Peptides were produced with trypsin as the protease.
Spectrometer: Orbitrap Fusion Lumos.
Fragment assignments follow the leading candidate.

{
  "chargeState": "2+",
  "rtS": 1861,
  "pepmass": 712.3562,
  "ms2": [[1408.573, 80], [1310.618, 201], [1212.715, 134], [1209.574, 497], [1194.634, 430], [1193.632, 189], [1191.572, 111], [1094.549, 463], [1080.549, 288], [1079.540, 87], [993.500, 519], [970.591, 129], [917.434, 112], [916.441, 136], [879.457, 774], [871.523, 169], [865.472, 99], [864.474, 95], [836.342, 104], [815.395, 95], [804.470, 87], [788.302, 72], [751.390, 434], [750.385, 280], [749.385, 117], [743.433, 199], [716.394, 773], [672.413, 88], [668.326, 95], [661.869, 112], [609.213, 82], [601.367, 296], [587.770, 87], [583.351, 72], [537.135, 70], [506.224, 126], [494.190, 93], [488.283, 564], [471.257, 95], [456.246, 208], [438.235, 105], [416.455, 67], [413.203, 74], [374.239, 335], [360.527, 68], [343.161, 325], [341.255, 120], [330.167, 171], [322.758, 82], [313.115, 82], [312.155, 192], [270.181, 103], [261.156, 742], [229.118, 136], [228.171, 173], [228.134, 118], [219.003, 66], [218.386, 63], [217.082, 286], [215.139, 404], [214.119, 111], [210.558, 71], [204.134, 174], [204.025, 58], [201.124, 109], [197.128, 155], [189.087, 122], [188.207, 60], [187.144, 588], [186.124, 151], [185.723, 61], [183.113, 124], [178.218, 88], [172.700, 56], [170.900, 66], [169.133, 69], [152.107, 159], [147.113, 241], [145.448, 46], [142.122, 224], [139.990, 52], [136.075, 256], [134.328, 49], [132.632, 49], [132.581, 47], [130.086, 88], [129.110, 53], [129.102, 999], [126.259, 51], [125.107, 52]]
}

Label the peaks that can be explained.
y1 at 147.113; y2 at 204.134; y3 at 261.156; y4 at 374.239; y5 at 488.283; y6 at 601.367; y7 at 716.394; y8 at 879.457; y9 at 993.500; y10 at 1094.549; y11 at 1209.574; y12 at 1310.618; b2 at 215.139; b3 at 330.167; y1-H2O at 129.102; y1-NH3 at 130.086; y2-H2O at 186.124; y5-NH3 at 471.257; y11-H2O at 1191.572; b2-H2O at 197.128; b3-H2O at 312.155; b4-H2O at 413.203; a2 at 187.144; TD-CO internal at 189.087; DI-CO internal at 201.124; TD internal at 217.082; IN internal at 228.134; DI internal at 229.118; DIN internal at 343.161; DINI internal at 456.246; DTNY internal at 494.190; NYDI internal at 506.224; imm. Y at 136.075

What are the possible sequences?
LTDTNYDINIGGK (almost certain, 99%)